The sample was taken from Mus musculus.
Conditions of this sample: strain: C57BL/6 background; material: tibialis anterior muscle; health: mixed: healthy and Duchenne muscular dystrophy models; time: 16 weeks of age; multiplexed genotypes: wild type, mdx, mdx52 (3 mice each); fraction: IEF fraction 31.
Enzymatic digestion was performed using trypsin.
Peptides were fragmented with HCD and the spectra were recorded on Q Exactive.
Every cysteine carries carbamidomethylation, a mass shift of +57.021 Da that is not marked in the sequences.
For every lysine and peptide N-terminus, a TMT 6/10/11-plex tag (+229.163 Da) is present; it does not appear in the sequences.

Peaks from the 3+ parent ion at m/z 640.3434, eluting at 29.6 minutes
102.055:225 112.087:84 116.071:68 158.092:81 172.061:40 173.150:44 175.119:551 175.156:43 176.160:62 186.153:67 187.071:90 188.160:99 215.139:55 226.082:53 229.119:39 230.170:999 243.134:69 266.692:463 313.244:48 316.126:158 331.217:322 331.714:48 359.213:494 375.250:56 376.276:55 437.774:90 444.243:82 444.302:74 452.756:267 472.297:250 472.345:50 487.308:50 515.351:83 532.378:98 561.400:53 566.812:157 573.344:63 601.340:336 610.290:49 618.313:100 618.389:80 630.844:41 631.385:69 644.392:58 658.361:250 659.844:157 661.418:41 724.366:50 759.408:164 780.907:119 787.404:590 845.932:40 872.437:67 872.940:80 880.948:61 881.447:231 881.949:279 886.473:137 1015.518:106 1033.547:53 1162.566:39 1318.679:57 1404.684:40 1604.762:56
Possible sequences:
#1 ELEGEVENEQ(+0.98)KR [high, 99%]
Chemical formula: C75[13C]8H137N19[15N]2O30
Matched intensity: 75%
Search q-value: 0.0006
Neutral mass: 1918.008 Da
Annotation: y1 = 175.119 | y2 = 532.378 | y2 2+ = 266.692 | y3 = 661.418 | y3 2+ = 331.217 | y5 2+ = 452.756 | y6 = 1033.547 | y7 2+ = 566.812 | y9 = 1318.679 | y9 2+ = 659.844 | y10 2+ = 724.366 | y11 2+ = 780.907 | b1 = 359.213 | b2 = 472.297 | b3 = 601.340 | b4 = 658.361 | b5 = 787.404 | b6 = 886.473 | b7 = 1015.518 | y1-NH3 = 158.092 | y2-NH3 = 515.351 | y3-NH3 = 644.392 | y5-NH3 2+ = 444.243 | a2 = 444.302 | a3 = 573.344 | a5 = 759.408 | int(EG) = 187.071 | int(LE-CO) = 215.139 | int(EV) = 229.119 | int(LE) = 243.134 | int(Q(+0.98)K) = 487.308 | immonium E = 102.055 | immonium R-NH3 = 112.087 | cleaved tag = 230.170